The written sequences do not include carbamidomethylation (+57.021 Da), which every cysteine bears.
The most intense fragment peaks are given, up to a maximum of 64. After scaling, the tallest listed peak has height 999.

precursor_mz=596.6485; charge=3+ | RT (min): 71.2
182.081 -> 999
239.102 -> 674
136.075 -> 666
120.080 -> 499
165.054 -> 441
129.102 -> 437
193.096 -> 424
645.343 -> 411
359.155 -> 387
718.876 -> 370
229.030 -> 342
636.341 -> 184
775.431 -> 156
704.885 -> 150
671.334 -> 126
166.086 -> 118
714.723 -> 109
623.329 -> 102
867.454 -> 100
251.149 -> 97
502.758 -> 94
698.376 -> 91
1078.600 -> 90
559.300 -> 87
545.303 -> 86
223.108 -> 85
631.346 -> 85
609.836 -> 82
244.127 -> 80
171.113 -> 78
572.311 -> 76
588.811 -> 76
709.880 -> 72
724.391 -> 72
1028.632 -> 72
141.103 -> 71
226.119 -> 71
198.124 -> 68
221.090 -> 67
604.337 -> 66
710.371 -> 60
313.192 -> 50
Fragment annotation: y(1) = 182.081; y(2) = 239.102; imm Y = 136.075; imm F = 120.080; b(12)^2+ = 645.343; b(3) = 359.155; b(13)^2+ = 718.876; b(12)-H2O^2+ = 636.341; b(6) = 671.334; b(8) = 867.454; internal-HL = 251.149; b(9)^2+ = 502.758; b(10)^2+ = 559.300; b(2) = 244.127; internal-LG = 171.113; b(13)-H2O^2+ = 709.880; b(2)-H2O = 226.119; y(2)-H2O = 221.090; b(13)-NH3^2+ = 710.371
Rank 1: KDDPSKPVHLTAFLGY
How sure: 99%
Modifications: none; Molecular formula: C83H126N20O24; Theoretical neutral mass: 1786.9254 Da; Mass error: -1.0 ppm; Share of listed intensity explained: 60%; Cleavages seen: 10 of 15; Species: Homo sapiens; Measured neutral mass: 1786.924 Da; Residues whose order the peaks leave open: K1-D2, P4-K6, P7-V8, T11-A12

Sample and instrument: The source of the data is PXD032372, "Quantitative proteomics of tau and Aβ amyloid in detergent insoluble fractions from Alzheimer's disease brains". The sample was prepared from Homo sapiens. Conditions of this sample: material: frontal cortex; clinical group: Alzheimer's disease. The peptides result from digestion with Lys-N. Precursors were fragmented using HCD; instrument: Orbitrap Eclipse.